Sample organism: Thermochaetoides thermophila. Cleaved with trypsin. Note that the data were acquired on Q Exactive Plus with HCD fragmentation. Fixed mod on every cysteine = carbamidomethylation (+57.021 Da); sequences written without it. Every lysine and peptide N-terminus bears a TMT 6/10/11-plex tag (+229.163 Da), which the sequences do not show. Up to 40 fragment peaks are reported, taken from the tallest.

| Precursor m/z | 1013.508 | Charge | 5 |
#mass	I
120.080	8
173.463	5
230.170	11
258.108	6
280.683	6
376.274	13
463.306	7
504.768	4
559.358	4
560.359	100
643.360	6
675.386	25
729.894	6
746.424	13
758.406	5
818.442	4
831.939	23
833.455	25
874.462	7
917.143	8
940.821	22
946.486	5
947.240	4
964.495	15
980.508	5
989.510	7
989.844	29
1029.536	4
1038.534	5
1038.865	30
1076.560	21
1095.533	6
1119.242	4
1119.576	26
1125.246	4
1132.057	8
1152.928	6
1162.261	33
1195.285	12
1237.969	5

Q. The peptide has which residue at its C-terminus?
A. K, that is, lysine.

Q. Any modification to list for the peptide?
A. No, nothing to report.

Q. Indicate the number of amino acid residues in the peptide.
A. The peptide has 38 residues.

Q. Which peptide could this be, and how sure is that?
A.
1. QAVDEAKEEGFPTSAEDKEAFFLEQVQAGEMMSADPSK, probability 99%

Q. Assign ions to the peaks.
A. y1 = 376.274, y2 = 463.306, y3 = 560.359, y3++ = 280.683, y4 = 675.386, y5 = 746.424, y6 = 833.455, y7 = 964.495, y8 = 1095.533, b4 = 643.360, b9++ = 729.894, b10++ = 758.406, b11++ = 831.939, b17++ = 1132.057, b19+++ = 917.143, b20+++ = 940.821, b21+++ = 989.844, b22+++ = 1038.865, b23+++ = 1076.560, b24+++ = 1119.576, b25+++ = 1162.261, b26+++ = 1195.285, b27+++ = 1237.969, y7-H2O = 946.486, int. EQ = 258.108, F immonium = 120.080, cleaved tag = 230.170

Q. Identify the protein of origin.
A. Mitochondrial import receptor subunit TOM20 (CTHT_0034620, G0S6E4, Chaetomium thermophilum), residues 71 to 108.

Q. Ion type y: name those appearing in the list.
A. y1, y2, y3, y4, y5, y6, y7 and y8.

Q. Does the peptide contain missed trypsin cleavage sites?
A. 2 found, after K7 and K18.